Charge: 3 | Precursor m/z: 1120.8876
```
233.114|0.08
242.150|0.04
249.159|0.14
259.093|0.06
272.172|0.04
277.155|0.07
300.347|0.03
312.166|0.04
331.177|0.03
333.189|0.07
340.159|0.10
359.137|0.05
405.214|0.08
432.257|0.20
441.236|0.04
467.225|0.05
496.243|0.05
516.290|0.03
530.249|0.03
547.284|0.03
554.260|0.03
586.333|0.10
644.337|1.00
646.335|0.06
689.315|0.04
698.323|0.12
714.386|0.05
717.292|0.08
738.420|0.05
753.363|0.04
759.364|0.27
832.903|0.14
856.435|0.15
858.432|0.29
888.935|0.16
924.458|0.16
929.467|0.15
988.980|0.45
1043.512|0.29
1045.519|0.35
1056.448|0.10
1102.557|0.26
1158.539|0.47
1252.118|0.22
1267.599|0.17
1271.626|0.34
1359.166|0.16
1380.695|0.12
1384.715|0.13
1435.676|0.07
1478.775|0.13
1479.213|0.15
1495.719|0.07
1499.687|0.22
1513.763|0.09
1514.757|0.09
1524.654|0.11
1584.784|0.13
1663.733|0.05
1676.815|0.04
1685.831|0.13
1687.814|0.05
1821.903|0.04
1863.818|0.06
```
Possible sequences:
1) YLQSNSSSHTRPFSAIAELLDNAVDPDVSAR (prob. 99%)
PTMs: none
Elemental formula: C144H226N42O51
Calculated mass: 3359.6382 Da
Precursor mass error: +0.8 ppm
Protein: MORC family CW-type zinc finger protein 4 (Morc4, Q8BMD7)
Residues: 39-69
Measured neutral mass: 3359.641 Da
Peak annotations: 242.15: int LQ; 249.16: a2+; 277.16: b2+; 333.19: y3+; 405.21: b3+; 432.26: y4+; 547.28: y5+; 644.34: y6+; 753.36: b13++; 759.36: y7+; 858.43: y8+; 888.94: b16++; 924.46: b17++; 929.47: y9+; 988.98: b18++; 1043.51: y10+; 1045.52: b19++; 1158.54: y11+; 1252.12: b23++; 1271.63: y12+; 1359.17: b25++; 1384.72: y13+; 1513.76: y14+; 1514.76: y14+ iso1; 1584.78: y15+

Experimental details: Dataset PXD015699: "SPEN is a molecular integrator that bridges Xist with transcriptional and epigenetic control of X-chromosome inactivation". Taxon: Mus musculus. Conditions of this sample: material: nuclear extract; extract: GFP-trap immunoprecipitate. Enzymatic digestion was performed using trypsin. Spectra were recorded on Q Exactive HF-X using HCD fragmentation.